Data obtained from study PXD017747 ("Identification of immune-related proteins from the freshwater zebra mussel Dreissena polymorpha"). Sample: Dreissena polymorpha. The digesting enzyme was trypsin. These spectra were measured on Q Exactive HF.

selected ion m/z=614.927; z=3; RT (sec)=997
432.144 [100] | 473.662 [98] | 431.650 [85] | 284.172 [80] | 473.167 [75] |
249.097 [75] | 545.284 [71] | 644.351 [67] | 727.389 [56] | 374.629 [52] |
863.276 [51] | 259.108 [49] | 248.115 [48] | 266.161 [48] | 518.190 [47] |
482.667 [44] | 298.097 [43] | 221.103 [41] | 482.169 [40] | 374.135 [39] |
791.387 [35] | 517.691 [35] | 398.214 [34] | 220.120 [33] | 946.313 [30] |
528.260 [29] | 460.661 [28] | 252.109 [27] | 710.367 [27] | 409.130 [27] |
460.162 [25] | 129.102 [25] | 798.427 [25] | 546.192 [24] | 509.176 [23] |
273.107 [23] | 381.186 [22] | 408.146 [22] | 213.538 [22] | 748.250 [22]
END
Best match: QHC[Carbamidomethyl]HSDDTAM[Oxidation]VFNHK
Estimated probability: 90%
Competing matches: none in contention
Mods: carbamidomethylation on C3 and oxidation on M10; Monoisotopic mass: 1841.7574 Da; Intensity explained: 71%; Backbone bonds with an ion: 5 of 14; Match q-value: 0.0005; Source protein: Reelin (DPMN_004902, A0A9D4RW06); Measured neutral mass: 1841.759 Da
Explained peaks:
b7-NH3^2: 432.144
b7-H2O^2: 431.650
y2: 284.172
b2-NH3: 249.097
y4: 545.284
y5: 644.351
y6-CH4SO: 727.389
b6-NH3^2: 374.629
b7-NH3: 863.276
b2-H2O: 248.115
y2-H2O: 266.161
b8-NH3^2: 482.667
int(HC[Carbamidomethyl]): 298.097
b8-H2O^2: 482.169
b6-H2O^2: 374.135
y6: 791.387
b9-H2O^2: 517.691
y3: 398.214
y4-NH3: 528.260
int(NH): 252.109
b3-NH3: 409.130
y1-H2O: 129.102
y7-CH4SO: 798.427
b4-NH3: 546.192
b4-H2O^2: 273.107
y3-NH3: 381.186
b3-H2O: 408.146
b6-NH3: 748.250